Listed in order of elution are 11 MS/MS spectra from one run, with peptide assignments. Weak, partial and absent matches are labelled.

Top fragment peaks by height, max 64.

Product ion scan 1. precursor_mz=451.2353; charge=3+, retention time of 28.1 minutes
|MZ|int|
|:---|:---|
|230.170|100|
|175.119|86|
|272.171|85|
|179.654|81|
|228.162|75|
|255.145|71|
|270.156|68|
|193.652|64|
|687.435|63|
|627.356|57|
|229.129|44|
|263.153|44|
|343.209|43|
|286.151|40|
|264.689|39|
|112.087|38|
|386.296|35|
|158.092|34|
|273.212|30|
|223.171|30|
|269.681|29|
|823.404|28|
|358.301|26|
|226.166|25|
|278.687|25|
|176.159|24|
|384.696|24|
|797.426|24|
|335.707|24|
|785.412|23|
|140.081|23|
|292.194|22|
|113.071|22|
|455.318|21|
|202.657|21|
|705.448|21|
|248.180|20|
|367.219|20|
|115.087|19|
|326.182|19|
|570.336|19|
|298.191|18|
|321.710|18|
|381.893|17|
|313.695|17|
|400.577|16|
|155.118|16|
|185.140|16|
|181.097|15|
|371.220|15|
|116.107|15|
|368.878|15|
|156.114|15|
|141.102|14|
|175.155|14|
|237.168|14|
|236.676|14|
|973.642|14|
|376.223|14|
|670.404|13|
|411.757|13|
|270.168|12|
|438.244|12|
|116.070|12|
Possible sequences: not identified

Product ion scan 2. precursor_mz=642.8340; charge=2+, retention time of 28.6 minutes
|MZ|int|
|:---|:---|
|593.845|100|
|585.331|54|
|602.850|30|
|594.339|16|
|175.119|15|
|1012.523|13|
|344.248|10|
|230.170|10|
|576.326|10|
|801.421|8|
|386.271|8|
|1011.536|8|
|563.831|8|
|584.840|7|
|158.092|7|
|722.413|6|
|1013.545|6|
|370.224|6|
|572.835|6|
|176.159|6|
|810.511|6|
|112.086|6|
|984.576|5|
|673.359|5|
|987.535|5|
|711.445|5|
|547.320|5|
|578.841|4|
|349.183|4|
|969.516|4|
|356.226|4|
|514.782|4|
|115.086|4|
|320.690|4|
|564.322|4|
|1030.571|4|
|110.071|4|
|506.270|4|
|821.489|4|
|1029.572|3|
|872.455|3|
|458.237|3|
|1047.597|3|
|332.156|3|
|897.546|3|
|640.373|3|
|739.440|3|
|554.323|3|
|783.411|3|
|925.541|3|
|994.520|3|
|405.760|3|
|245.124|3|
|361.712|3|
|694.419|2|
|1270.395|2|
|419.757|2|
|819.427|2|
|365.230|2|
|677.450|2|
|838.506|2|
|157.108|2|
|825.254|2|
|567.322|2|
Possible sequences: {"[+229.1629]-RQGS[+79.9663]VVSSR": "almost certain, 98%"}
Identified fragments: immonium R-NH3 (112.086), y1-H2O (157.108), y1-NH3 (158.092), y1 (175.119), tag ion (230.170), y2-NH3 (245.124), b4-H3PO4²⁺ (320.690), y3-NH3 (332.156), y3 (349.183), b5-H3PO4²⁺ (370.224), b1 (386.271), b6-H3PO4²⁺ (419.757), y5 (547.320), b3-NH3 (554.323), precursor-H3PO4²⁺ (593.845), b4-H3PO4 (640.373), y7-H3PO4 (673.359), b5-H3PO4 (739.440), y8-H3PO4 (801.421), b6-H3PO4 (838.506), b7-H3PO4 (925.541)

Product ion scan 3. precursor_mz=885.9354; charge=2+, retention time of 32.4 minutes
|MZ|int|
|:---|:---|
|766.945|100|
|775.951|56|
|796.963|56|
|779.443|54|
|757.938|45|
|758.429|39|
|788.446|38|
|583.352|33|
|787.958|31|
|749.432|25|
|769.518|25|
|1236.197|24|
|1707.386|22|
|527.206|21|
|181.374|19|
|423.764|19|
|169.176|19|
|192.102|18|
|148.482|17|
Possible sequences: not identified

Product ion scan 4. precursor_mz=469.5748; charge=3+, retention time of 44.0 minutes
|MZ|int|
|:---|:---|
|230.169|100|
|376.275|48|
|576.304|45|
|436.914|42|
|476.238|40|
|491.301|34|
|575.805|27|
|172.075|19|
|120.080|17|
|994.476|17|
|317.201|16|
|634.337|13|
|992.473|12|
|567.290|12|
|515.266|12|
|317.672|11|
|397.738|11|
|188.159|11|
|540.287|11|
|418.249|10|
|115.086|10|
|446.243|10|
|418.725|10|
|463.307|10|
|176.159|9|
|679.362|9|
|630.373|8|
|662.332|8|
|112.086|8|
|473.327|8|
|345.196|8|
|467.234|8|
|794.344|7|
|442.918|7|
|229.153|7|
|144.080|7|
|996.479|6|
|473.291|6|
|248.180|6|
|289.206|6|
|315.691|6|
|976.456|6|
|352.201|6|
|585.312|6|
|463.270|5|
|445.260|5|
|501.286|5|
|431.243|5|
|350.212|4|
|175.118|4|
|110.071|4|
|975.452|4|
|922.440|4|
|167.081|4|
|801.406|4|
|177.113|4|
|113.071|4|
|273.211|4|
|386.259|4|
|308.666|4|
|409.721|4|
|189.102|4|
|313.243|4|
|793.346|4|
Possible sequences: {"[+229.1629]-SES[+79.9663]FRDK[+229.1629]": "highly likely, 95%"}
Identified fragments: immonium R-NH3 (112.086), immonium F (120.080), tag ion (230.169), a1 (289.206), y3-NH3²⁺ (315.691), b1 (317.201), y1 (376.275), y4²⁺ (397.738), b5-H3PO4²⁺ (409.721), a2 (418.249), precursor-H3PO4³⁺ (436.914), b2 (446.243), b6-H3PO4²⁺ (467.234), y2-H2O (473.291), y2 (491.301), b3-H3PO4 (515.266), y3-NH3 (630.373), b4-H3PO4 (662.332)

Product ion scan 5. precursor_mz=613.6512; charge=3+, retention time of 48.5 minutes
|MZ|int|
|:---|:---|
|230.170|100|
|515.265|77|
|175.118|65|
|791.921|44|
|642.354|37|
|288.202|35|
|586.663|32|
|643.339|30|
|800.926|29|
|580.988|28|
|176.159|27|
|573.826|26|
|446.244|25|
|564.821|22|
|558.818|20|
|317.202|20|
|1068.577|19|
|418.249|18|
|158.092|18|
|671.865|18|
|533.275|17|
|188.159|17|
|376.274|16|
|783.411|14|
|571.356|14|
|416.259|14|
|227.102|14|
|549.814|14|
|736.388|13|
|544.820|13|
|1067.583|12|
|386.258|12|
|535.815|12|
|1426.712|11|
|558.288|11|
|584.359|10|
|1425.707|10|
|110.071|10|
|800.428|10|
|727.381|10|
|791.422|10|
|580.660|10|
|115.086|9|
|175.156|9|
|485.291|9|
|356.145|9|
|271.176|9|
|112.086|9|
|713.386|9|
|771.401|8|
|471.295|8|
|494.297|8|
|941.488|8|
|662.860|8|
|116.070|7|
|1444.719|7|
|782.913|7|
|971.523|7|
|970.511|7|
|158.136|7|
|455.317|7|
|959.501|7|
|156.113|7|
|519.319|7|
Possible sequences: none found

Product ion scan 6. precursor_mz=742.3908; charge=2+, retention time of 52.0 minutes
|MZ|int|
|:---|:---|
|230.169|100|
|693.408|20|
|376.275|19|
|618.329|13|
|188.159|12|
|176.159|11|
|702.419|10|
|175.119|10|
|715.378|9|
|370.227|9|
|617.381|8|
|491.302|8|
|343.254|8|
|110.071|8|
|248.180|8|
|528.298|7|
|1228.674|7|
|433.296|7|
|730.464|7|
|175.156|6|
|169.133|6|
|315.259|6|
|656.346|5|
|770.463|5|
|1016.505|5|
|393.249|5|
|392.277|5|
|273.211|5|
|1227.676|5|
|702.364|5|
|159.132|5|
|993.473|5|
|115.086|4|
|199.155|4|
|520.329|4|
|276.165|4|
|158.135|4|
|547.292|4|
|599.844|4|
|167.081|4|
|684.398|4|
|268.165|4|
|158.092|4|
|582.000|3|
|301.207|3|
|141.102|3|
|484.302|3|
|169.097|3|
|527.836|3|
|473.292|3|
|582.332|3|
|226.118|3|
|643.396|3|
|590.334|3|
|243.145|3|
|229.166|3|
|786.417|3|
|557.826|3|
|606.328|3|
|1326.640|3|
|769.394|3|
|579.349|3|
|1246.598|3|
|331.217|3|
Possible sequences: {"[+229.1629]-EEINYDDK[+229.1629]": "about even, 55%"}
Identified fragments: tag ion (230.169), a1 (331.217), y1 (376.275), y2-H2O (473.292), y2 (491.302), y3 (606.328), b4 (715.378), y4 (769.394), b6 (993.473)

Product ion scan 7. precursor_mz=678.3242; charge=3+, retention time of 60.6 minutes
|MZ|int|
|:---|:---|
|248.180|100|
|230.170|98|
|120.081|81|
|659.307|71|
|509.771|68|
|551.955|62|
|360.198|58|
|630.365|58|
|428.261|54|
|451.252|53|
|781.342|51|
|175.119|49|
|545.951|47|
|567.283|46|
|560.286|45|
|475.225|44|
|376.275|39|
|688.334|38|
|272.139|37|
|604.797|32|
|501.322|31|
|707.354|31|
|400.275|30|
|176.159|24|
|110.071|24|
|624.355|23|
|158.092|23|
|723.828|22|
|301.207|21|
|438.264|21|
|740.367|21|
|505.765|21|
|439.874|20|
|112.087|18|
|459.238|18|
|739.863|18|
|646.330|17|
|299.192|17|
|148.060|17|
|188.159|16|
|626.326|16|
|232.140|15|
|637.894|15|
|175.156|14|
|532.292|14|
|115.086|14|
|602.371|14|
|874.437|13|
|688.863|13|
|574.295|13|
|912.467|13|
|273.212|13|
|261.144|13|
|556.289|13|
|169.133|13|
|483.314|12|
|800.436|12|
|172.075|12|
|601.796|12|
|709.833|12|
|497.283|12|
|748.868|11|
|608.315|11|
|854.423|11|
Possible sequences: not identified

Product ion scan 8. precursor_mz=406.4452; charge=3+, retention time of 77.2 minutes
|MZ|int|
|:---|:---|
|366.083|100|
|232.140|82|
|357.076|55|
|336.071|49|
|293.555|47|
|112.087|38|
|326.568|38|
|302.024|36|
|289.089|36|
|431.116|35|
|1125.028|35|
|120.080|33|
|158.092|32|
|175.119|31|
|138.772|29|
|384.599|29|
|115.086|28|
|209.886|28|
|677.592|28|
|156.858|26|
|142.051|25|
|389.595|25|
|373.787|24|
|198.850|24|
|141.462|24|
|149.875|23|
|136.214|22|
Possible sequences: no peptide assigned

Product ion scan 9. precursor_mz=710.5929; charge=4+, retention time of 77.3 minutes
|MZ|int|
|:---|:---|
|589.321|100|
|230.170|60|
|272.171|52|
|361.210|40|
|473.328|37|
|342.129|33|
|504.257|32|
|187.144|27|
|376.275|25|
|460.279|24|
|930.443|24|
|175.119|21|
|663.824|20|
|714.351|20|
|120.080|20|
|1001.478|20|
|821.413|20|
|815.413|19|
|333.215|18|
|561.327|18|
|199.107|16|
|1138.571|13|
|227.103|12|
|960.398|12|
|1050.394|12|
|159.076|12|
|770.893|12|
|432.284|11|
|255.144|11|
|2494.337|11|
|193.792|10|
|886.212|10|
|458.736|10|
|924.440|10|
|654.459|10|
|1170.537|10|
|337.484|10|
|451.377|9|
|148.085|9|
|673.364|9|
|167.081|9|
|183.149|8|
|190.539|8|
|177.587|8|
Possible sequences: unidentified

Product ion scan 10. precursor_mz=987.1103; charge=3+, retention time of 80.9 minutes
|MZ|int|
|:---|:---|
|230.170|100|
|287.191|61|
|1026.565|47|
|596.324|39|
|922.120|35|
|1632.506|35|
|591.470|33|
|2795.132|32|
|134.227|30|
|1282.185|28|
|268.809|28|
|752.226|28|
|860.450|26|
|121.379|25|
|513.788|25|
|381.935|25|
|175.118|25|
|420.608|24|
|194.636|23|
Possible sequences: unassigned

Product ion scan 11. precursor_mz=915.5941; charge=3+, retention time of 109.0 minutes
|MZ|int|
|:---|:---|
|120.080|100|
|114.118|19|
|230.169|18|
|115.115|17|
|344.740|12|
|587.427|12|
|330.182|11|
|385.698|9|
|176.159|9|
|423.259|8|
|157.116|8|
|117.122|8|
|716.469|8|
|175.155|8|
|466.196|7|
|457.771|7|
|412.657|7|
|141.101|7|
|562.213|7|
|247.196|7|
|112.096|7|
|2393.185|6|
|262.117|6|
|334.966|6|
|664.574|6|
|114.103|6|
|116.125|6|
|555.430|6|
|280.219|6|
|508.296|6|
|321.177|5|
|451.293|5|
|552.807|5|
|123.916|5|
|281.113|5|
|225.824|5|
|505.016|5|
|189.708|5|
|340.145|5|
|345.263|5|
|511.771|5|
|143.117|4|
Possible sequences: not identified

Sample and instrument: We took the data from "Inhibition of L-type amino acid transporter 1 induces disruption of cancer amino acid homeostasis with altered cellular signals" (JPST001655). Species sampled: Homo sapiens. The proteins were cleaved with trypsin. Source instrument: Q Exactive.